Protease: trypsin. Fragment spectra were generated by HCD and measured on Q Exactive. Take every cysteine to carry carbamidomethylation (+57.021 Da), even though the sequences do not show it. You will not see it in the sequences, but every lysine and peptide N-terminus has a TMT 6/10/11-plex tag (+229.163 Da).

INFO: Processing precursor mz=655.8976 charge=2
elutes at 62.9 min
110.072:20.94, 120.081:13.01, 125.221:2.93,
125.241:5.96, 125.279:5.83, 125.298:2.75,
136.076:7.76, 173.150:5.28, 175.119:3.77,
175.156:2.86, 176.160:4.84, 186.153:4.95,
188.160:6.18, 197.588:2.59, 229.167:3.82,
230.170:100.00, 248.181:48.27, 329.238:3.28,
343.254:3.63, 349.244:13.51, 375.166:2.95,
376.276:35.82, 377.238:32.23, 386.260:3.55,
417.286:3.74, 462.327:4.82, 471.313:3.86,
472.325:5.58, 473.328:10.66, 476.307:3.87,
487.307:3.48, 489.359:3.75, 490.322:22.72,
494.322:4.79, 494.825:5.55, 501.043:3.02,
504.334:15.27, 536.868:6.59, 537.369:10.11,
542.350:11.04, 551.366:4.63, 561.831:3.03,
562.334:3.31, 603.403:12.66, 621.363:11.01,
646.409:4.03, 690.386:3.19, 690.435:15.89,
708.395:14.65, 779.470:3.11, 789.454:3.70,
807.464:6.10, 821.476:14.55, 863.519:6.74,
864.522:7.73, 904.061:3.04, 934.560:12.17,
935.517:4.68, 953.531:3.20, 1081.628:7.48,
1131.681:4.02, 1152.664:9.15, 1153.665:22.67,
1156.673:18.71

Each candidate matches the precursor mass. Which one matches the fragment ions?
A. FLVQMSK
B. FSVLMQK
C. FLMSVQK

C, namely FLMSVQK. Number of matched b and y ions: 6 for A, 6 for B and 12 for C.

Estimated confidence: 0.99
Peak labels: imm F (120.081), intact tag (230.170), a1 (349.244), y1 (376.276), b1 (377.238), a2 (462.327), y2-NH3 (487.307), b2 (490.322), y2 (504.334), y3 (603.403), b3 (621.363), b4-H2O (690.386), y4 (690.435), b4 (708.395), a5 (779.470), b5-H2O (789.454), b5 (807.464), y5 (821.476), y6 (934.560), b6 (935.517)